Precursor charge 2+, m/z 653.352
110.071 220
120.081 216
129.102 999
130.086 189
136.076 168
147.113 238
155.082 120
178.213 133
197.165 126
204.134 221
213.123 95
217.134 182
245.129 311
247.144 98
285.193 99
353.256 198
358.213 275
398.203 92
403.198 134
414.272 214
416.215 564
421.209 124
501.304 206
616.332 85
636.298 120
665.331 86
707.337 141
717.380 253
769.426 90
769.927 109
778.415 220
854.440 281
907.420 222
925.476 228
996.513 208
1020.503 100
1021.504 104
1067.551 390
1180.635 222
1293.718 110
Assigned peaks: none made
Likeliest peptide: no confident match
Neutral mass: 1304.689 Da

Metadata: Material from Borreliella burgdorferi was analysed. Sample conditions: run type: fraction series; strain: B31-5A4; extract: total proteome, high pH reversed-phase fractionation; fraction: fraction 11.